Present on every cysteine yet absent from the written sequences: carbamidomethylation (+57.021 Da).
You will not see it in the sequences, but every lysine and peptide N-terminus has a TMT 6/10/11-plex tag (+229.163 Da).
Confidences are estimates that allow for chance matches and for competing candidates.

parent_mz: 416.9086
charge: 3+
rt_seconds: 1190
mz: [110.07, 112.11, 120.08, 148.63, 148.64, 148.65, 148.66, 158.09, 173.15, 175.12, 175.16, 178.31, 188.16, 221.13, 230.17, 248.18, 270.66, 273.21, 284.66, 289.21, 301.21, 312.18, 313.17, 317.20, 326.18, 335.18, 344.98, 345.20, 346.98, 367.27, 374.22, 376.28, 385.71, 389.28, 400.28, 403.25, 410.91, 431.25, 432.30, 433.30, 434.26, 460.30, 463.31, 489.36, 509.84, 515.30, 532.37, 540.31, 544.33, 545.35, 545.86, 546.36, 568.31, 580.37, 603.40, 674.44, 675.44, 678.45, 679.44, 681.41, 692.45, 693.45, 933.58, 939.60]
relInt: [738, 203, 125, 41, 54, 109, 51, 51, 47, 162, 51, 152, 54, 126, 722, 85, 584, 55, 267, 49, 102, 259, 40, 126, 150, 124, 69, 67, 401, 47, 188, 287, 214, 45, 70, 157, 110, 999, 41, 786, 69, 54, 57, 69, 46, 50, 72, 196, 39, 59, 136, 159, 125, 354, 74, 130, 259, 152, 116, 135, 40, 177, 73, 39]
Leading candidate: SGGHTFGK
Assignment confidence: secure, 99%
Also possible: none
PTMs: only the fixed ones | Error: +0.9 ppm | Bonds covered: 7 of 7 | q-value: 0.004 | Cleavage: one end was not made by the enzyme | Residues whose order the peaks leave open: none
Marked peaks:
mz,ion
110.07,imm. H
120.08,imm. F
230.17,whole tag
284.66,b4++
289.21,a1
317.20,b1
326.18,b5-H2O++
335.18,b5++
374.22,b2
376.28,y1
403.25,a3
410.91,prec-H2O+++
431.25,b3
433.30,y2
540.31,a4
568.31,b4
580.37,y3
681.41,y4

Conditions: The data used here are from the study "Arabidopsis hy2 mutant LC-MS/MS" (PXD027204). The sample material stems from Arabidopsis thaliana. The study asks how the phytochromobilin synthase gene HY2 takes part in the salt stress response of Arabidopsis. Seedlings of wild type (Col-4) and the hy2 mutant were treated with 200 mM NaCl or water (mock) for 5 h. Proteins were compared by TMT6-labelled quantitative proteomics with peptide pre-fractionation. Sample conditions: strain: Col-4; material: seedlings; genotype: wild type; medium: half-strength Murashige and Skoog, 1% sucrose, agar; fraction: 5. Peptides were produced with trypsin as the protease. Instrument used: Orbitrap Fusion Lumos. Fragmentation used: HCD.